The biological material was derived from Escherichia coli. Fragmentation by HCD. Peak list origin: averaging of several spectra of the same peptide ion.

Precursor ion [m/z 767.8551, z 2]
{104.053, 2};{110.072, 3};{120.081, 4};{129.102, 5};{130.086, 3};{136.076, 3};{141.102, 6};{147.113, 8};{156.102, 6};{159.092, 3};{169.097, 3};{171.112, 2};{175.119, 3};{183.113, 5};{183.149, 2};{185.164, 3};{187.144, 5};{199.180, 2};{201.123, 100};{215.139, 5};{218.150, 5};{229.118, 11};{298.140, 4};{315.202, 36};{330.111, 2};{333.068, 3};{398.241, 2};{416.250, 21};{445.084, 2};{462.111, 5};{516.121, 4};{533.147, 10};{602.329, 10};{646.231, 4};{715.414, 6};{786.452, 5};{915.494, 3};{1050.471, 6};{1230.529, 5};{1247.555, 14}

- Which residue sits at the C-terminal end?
  Lysine, i.e. K.

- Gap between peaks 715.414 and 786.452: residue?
  They sit 71.038 apart, and that matches alanine (A) (residue mass 71.037).

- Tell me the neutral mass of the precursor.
  1533.696 Da, which is the difference m/z − 1.00728 multiplied by 2.

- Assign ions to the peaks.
  y1 at 147.113; y2 at 218.150; y3 at 315.202; y4 at 416.250; y5 at 602.329; y6 at 715.414; y7 at 786.452; y8 at 915.494; b2 at 229.118; y1-H2O at 129.102; y1-NH3 at 130.086; y4-H2O at 398.241; a2 at 201.123; int PA-CO at 141.102; int PA at 169.097; imm. W at 159.092

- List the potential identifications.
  {"DIC[Carbamidomethyl]QCEALWTPAK": 0.99}

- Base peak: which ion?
  The annotation at m/z 201.123 is a2, which stands for the first 2 residues (DI), charge 1+, minus CO.

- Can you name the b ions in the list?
  b2.

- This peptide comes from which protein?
  GMP synthase [glutamine-hydrolyzing] (guaA, P04079), residues 200 to 212.

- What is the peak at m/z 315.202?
  m/z 315.202 is identified as y3, representing the last 3 residues (PAK), charge 1+.